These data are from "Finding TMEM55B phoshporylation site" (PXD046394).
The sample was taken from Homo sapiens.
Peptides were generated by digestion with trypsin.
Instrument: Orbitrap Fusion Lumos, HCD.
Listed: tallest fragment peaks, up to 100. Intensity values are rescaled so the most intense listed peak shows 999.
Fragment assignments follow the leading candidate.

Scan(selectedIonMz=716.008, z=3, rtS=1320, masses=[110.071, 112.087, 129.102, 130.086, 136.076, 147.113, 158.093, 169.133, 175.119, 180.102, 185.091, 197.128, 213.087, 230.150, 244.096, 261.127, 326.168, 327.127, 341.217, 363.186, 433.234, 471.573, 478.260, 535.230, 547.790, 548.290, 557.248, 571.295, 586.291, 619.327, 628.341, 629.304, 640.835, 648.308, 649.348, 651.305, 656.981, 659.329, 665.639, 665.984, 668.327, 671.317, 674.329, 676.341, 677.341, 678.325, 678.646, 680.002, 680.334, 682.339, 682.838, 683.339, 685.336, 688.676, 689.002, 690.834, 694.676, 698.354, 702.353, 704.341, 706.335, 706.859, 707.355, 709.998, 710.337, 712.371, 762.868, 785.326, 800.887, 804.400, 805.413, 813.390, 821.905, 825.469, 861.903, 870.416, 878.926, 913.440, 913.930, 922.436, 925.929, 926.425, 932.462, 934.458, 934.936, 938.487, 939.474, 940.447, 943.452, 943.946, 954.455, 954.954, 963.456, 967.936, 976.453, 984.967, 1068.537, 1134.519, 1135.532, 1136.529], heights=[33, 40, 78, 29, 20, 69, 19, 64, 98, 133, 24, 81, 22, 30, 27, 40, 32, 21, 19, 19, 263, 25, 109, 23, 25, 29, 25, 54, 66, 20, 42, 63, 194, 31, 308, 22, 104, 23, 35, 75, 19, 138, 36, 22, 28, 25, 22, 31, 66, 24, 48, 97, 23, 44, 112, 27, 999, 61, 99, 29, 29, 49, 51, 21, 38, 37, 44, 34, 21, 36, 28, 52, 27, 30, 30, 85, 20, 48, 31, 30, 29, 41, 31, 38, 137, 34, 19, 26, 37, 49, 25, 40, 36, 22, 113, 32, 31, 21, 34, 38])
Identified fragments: parent-CH4SO+++ (694.676), y11++ (649.348), y11-NH3++ (640.835), y16-NH3++ (934.936), y9++ (478.260), y7 (702.353), y1 (175.119), y15-NH3++ (870.416), b2-CH4SO (197.128), y15+++ (586.291), y16+++ (629.304), y12-NH3++ (698.354), y14-NH3++ (813.390), y12++ iso1 (707.355), y16++ iso1 (943.946), y12++ (706.859), y13-NH3++ (762.868), imm. R-NH3 (112.087), b2 (261.127), parent-NH3+++ (710.337), y16++ (943.452), b7-CH4SO (785.326), y9-NH3 (938.487), b3-CH4SO (326.168), y10-NH3++ iso1 (548.290), y14++ (821.905), y10-NH3++ (547.790), parent-H2O+++ (709.998), y15++ (878.926), y1-NH3 (158.093)
Matches:
- LM[Oxidation]ENTEDWRPRPGTGQSR (0.90)
Mods: oxidation on M2
Backbone bonds with an ion: 8 of 17
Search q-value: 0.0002
Measured neutral mass: 2145.002 Da
Stretches of unproven order: L1-M2, T5-E6, W8-R9, P10-R11, P12-S17